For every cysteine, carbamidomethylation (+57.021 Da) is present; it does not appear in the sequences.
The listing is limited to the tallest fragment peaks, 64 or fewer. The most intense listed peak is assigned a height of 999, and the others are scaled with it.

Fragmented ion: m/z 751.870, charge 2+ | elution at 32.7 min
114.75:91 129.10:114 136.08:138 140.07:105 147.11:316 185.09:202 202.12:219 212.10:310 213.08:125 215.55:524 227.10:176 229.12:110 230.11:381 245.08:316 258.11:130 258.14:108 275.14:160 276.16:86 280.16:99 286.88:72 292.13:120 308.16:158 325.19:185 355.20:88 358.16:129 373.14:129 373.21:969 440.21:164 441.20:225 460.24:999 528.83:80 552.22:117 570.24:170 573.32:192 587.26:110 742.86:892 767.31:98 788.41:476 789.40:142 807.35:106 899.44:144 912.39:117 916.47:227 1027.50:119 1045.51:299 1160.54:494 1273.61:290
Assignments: 147.11 is y1+ +K, 276.16 is y2+ +E, 373.21 is y3+ +P, 460.24 is y4+ +S, 573.32 is y5+ +I, 788.41 is y7+ +SQ, 916.47 is y8+ +Q, 1045.51 is y9+ +E, 1160.54 is y10+ +D, 230.11 is b2+ +QT, 129.10 is y1-H2O+, 258.14 is y2-H2O+, 355.20 is y3-H2O+, 899.44 is y8-NH3+, 1027.50 is y9-H2O+, 212.10 is b2-H2O+, 213.08 is b2-NH3+, 325.19 is b3-H2O+, 440.21 is b4-H2O+, 441.20 is b4-NH3+, 570.24 is b5-NH3+, 202.12 is a2+, 742.86 is parent-H2O++, 185.09 is int. SP, 227.10 is int. PE, 229.12 is int. ID, 245.08 is int. DE, 258.11 is int. EQ, 358.16 is int. IDE, 373.14 is int. DEQ
Candidates:
1. QTIDEQSQISPEK (very high, 99%)
PTMs: none
Formula: C62H103N17O26
Theoretical neutral mass: 1501.7260 Da
Share of listed intensity explained: 77%
Cleavages seen: 10 of 12
Taxon: Saccharomyces cerevisiae
Termini: one end was not made by the enzyme
Order not shown by the fragments: Q1-T2, S7-Q8

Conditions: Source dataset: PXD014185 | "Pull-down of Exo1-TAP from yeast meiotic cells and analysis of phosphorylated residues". The specimen is from Saccharomyces cerevisiae. Recorded for this sample: strain: VBD2070; material: meiotic cells; genotype: ndt80 deletion, Exo1-TAP, inducible CDC5; treatment: CDC5 induction; time: 8 h 15 min in meiosis (1 h 15 min after CDC5 induction); medium: sporulation medium; extract: Exo1-TAP pull-down, excised gel band. Proteolysis: trypsin. Instrument: Q Exactive HF-X; fragmentation: HCD.